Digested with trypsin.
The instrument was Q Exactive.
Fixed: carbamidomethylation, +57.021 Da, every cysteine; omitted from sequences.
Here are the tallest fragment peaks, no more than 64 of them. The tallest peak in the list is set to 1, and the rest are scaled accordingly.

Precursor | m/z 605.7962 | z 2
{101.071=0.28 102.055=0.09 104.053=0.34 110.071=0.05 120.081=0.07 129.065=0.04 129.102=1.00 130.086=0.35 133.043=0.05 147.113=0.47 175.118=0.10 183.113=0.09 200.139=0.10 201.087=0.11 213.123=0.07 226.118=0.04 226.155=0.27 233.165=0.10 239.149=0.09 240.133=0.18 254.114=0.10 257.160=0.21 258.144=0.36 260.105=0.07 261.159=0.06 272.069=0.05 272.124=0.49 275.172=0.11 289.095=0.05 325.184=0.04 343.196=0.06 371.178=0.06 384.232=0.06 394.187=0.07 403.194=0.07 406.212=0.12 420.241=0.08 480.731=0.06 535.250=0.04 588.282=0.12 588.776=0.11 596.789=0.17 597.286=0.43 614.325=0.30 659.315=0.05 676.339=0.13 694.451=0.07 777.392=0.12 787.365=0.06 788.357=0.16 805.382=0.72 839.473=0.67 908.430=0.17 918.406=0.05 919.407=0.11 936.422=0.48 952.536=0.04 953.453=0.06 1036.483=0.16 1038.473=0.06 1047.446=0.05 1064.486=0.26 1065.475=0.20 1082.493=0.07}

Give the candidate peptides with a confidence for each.
QVRYEEMQK (confidence 99%)

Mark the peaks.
{"y(1)": 147.113, "y(2)": 275.172, "y(3)": 406.212, "y(4)": 535.250, "b(3)": 384.232, "b(5)": 676.339, "b(6)": 805.382, "b(6)^2": 403.194, "b(7)": 936.422, "b(8)": 1064.486, "y(1)-18": 129.102, "y(1)-17": 130.086, "y(2)-18": 257.160, "y(2)-17": 258.144, "b(5)-17": 659.315, "b(6)-18": 787.365, "b(6)-17": 788.357, "b(6)-18^2": 394.187, "b(7)-18": 918.406, "b(7)-17": 919.407, "b(8)-17": 1047.446, "a(1)": 101.071, "a(2)": 200.139, "a(6)": 777.392, "a(7)": 908.430, "a(8)": 1036.483, "precursor-18^2": 596.789, "precursor-17^2": 597.286, "MQ internal": 260.105, "Imm-E": 102.055, "Imm-M": 104.053}

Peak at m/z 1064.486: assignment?
It is b(8) at m/z 1064.486: the first 8 residues (QVRYEEMQ), charge 1+.

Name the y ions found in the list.
y1, y2, y3 and y4.

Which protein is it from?
LIM domain only 7 (Lmo7, A0AAQ4VMW3), residues 666 to 674.